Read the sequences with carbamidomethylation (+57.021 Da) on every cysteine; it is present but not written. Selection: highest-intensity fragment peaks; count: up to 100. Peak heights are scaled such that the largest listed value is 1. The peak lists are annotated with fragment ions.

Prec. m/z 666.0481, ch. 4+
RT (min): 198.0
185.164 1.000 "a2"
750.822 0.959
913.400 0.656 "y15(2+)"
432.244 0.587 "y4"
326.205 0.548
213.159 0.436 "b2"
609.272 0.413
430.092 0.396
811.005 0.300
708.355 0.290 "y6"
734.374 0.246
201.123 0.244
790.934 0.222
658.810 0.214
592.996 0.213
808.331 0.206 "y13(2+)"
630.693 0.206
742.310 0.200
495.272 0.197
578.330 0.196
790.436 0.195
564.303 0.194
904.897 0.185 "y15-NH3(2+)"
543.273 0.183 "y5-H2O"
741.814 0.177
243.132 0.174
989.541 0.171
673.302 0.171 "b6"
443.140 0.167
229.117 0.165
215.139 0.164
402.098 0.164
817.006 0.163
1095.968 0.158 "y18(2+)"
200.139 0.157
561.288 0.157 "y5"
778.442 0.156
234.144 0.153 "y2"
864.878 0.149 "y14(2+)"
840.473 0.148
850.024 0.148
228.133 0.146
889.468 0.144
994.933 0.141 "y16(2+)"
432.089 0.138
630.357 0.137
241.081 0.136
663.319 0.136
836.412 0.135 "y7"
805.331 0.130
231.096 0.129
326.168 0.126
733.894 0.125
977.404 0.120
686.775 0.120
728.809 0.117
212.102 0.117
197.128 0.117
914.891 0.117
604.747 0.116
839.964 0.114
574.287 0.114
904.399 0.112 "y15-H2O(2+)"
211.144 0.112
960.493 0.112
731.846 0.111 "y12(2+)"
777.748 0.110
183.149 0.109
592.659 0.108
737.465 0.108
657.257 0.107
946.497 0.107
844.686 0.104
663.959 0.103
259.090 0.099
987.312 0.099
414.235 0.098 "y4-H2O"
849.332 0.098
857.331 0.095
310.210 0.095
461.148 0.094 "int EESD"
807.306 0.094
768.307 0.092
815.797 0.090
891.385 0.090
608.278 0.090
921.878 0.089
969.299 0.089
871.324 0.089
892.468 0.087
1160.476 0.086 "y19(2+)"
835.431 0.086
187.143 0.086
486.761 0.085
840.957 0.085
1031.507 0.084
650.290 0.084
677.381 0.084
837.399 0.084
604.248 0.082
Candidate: IVEESDYPIDPQTWNQFEPTSK with a potassium ion in place of a proton (+37.956 Da) (unlocalised) (90%)

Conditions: Recorded for this sample: organism: Synechococcus; treatment: cyanophage infection. The protease used was trypsin. Mass spectrometer: Q Exactive. Fragmentation method: HCD.